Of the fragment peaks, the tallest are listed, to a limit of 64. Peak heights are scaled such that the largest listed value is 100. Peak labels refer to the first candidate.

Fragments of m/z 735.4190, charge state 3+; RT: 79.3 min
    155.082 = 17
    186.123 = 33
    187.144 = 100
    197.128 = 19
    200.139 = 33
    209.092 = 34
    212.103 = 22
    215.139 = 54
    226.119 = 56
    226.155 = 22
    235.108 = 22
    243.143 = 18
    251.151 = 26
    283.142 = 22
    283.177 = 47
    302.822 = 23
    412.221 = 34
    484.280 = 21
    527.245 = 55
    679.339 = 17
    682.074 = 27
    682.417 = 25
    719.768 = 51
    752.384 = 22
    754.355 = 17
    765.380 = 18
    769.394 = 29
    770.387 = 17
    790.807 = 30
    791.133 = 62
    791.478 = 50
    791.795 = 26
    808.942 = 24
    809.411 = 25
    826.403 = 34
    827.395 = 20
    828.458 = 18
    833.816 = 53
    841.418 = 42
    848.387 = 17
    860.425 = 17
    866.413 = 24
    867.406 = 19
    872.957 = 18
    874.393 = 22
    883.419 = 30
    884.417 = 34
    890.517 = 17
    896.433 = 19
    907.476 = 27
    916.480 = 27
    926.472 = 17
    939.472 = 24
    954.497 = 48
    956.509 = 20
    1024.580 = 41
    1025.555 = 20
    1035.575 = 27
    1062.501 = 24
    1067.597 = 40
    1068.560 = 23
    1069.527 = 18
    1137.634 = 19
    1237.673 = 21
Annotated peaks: 187.144 is y3++, 954.497 is b9, 841.418 is b8, 1024.580 is y9, 1067.597 is b10, 916.480 is b17++, 907.476 is b17-H2O++, 682.417 is y12++, 808.942 is b15++, 484.280 is y8++, 1237.673 is b12, 872.957 is b16++, 770.387 is b7
Candidates: {"LARDEQGALLLGHELQSLLK": "strong"}
Molecular formula: C97H166N28O30; Calculated mass: 2203.2325 Da; Cleavages seen: 9 of 19; Source protein: High mobility group protein 2-like 1 (Hmgxb4, Q80Y32); Species: Mus musculus; Stretches of unproven order: L1-G7, H13-L15, L18-K20

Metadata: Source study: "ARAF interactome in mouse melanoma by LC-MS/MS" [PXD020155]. Taxon: Mus musculus. The sample: strain: NRAS-mutated mouse melanoma cells; material: cultured melanoma cells; medium: HAM F-12 with 10% fetal bovine serum; extract: anti-ARAF immunoprecipitation, on-bead tryptic digest. The digestion used trypsin. The instrument was Q Exactive HF-X, and the fragmentation method was HCD.